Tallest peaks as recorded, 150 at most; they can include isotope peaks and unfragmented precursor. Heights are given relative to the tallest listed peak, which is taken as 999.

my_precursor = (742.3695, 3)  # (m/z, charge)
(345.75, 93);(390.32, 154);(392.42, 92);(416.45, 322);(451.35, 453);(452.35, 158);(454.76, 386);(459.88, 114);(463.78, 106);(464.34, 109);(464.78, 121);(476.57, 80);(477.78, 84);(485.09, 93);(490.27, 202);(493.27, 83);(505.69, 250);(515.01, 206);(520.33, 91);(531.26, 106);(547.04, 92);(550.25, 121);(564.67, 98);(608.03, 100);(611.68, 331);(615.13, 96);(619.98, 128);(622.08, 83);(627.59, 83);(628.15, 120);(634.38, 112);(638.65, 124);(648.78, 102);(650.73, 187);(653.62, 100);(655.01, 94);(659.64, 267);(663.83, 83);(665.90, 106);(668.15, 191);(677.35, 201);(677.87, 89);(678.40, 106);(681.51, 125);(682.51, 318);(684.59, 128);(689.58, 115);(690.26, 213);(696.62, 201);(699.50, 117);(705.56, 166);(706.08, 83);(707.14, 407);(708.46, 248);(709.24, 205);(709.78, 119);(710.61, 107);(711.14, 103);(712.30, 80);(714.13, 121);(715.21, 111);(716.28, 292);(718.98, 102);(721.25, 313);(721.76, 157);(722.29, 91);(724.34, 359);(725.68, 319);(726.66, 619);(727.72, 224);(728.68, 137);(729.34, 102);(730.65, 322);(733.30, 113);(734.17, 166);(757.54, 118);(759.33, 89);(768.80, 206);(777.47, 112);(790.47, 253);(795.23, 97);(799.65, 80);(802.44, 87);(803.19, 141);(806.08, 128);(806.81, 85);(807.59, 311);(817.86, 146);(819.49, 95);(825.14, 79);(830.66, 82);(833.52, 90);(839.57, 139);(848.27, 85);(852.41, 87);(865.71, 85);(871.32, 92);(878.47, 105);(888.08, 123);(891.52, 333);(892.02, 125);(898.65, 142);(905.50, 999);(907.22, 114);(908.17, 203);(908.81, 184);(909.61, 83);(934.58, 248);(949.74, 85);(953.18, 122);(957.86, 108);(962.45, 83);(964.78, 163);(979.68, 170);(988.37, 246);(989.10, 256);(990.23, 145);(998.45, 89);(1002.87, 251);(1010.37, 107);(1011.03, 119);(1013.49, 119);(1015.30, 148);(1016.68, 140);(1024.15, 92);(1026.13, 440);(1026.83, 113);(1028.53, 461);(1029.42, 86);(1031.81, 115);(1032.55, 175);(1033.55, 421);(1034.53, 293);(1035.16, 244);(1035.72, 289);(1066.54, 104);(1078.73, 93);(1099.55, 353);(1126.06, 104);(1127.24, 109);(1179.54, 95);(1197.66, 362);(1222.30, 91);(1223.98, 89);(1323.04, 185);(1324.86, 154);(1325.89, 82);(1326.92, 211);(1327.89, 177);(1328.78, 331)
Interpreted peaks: 531.26: y4 | 790.47: y6 | 891.52: y7 | 1028.53: y8 | 1099.55: y9 | 724.34: y12++ | 493.27: b2 | 708.46: b5 | 1197.66: b10 | 668.15: b11++ | 905.50: b15++ | 1026.13: b17++ | 416.45: y3 or y10+++ | 1029.42: y8 13C
Call: [TMTpro]-TSGSAAEAFAHTMQDLQR
Conf.: confident
Chemical formula: C87[13C]7H150N26[15N]2O32S | Monoisotopic mass: 2224.0867 Da | Share of listed intensity explained: 18% | Bonds covered: 10 of 17 | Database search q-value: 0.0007 | Source protein: Retinol-binding protein 3 (Rbp3, P49194) | Residues: 845-862 | Neutral mass: 2224.087 Da | Cleavage: one end was not made by the enzyme | Order not fixed by the main ion series: T1-S2, G3-A5, E7-F9, M13-Q14, L16-Q17

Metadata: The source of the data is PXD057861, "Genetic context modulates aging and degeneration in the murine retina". Organism(s): Mus musculus. The sample was digested using trypsin. For these measurements the instrument was Orbitrap Eclipse and fragmentation was done by CID. Expect fragment mass errors of up to 0.5 m/z.